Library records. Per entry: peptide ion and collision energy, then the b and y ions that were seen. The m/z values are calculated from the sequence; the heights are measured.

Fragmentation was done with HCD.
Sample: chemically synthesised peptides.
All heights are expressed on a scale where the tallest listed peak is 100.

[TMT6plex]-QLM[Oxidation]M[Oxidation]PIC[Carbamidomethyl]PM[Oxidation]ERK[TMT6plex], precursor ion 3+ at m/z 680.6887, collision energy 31
266.692 73 y2 2+
331.213 15 y3 2+
358.229 100 b1
376.276 23 y1
453.257 25 y5 2+
471.313 60 b2
532.377 8 y2
618.348 38 b3
711.859 15 y9 2+
765.384 43 b4
785.377 10 y10 2+
841.919 48 y11 2+
905.508 13 y5
975.521 13 b6
1065.538 13 y6
1135.551 17 b7
1275.675 8 y8

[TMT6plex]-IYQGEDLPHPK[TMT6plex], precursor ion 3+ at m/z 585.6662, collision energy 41
237.168 2 y2 2+
305.697 5 y3 2+
343.254 15 b1
354.224 1 y4 2+
376.276 17 y1
473.328 100 y2
506.318 15 b2
610.387 4 y3
634.376 12 b3
691.398 8 b4
707.440 5 y4
820.440 6 b5
935.467 55 b6
1048.551 8 b7

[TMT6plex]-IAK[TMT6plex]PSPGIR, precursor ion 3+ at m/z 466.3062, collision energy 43
175.119 100 y1
221.642 1 y4 2+
288.203 6 y2
343.254 41 b1
345.224 3 y3
386.278 68 b3 2+
414.291 31 b2
434.805 3 b4 2+
442.277 28 y4
478.321 60 b5 2+
492.314 5 y7 2+
526.847 2 b6 2+
527.832 19 y8 2+
529.309 6 y5
555.358 33 b7 2+
626.362 46 y6
771.549 3 b3
983.620 1 y7
1054.657 3 y8

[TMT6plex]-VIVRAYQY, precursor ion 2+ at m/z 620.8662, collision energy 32
182.081 17 y1
310.140 17 y2
329.239 48 b1
349.250 27 b4 2+
384.768 8 b5 2+
442.323 38 b2
466.300 31 b6 2+
530.329 58 b7 2+
541.391 31 b3
700.341 10 y5
799.410 25 y6
912.494 100 y7
931.593 10 b6

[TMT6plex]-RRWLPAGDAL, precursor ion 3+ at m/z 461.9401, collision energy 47
132.102 100 y1
193.639 4 b1 2+
203.139 14 y2
271.690 18 b2 2+
364.730 17 b3 2+
386.271 27 b1
421.272 13 b4 2+
469.798 14 b5 2+
505.316 13 b6 2+
533.827 24 b7 2+
591.341 25 b8 2+
728.452 3 b3
841.536 2 b4

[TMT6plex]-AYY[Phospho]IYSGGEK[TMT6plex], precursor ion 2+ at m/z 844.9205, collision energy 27
301.207 100 b1
376.276 74 y1
464.271 36 b2
505.318 12 y2
562.340 20 y3
619.361 43 y4
694.820 3 y9 2+
706.393 44 y5
707.300 29 b3
820.384 44 b4
869.457 58 y6
982.541 22 y7
983.448 26 b5
1127.501 7 b7
1184.523 5 b8
1225.570 17 y8
1313.565 23 b9
1388.634 36 y9

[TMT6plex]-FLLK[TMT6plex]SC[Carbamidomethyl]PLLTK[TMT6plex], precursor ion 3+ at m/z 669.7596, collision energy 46
376.276 61 y1
377.239 100 b1
477.323 63 y2
480.836 19 b4 2+
490.323 92 b2
524.352 19 b5 2+
603.407 45 b3
604.367 38 b6 2+
652.894 8 b7 2+
702.936 3 y8 2+
703.492 11 y4
709.436 11 b8 2+
759.478 2 y9 2+
800.544 43 y5
816.020 2 y10 2+
816.502 3 b10 2+
960.575 11 y6
1047.607 11 y7
1207.727 2 b6

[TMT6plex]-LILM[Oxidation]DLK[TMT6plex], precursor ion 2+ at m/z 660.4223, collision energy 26
343.254 45 b1
376.276 18 y1
456.338 48 b2
489.360 100 y2
569.422 24 b3
604.387 11 y3
716.458 10 b4
751.422 15 y4
831.485 75 b5
864.506 30 y5
944.569 13 b6
977.590 34 y6

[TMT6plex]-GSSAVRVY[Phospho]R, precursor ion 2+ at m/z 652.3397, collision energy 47
175.119 52 y1
287.192 24 b1
374.224 16 b2
394.235 40 b6 2+
418.149 14 y2
422.215 4 y6 2+
443.769 5 b7 2+
461.256 39 b3
517.217 24 y3
532.293 100 b4
565.284 12 b8 2+
631.361 46 b5